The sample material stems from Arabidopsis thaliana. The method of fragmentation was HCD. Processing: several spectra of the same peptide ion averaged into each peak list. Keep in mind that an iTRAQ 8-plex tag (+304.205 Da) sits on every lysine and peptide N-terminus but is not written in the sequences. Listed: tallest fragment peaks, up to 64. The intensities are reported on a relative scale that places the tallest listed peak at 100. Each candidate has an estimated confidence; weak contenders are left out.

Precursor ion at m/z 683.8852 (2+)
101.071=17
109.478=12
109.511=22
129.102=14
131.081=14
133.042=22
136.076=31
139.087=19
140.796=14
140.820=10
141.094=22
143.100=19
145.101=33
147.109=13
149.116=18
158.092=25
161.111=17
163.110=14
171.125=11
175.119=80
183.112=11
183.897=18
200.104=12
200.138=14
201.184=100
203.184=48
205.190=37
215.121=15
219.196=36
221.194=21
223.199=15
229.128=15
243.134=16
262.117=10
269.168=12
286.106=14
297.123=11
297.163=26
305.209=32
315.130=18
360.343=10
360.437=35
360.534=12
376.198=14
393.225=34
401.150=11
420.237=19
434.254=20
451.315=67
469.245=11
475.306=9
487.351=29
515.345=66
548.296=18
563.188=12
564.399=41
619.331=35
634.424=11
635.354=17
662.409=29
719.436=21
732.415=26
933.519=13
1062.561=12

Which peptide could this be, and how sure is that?
ENALLEFAR (0.99)

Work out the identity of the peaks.
175.119 -> y1 | 393.225 -> y3 | 635.354 -> y5 | 933.519 -> y8 | 434.254 -> b1 | 548.296 -> b2 | 619.331 -> b3 | 732.415 -> b4 | 158.092 -> y1-NH3 | 229.128 -> y2-NH3 | 376.198 -> y3-NH3 | 305.209 -> cleaved tag

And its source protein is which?
Cysteine proteinase inhibitor 6 (CYS6, Q8H0X6), residues 67 to 75.

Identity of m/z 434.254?
The annotation at m/z 434.254 is b1, which stands for the first residue (E), charge 1+.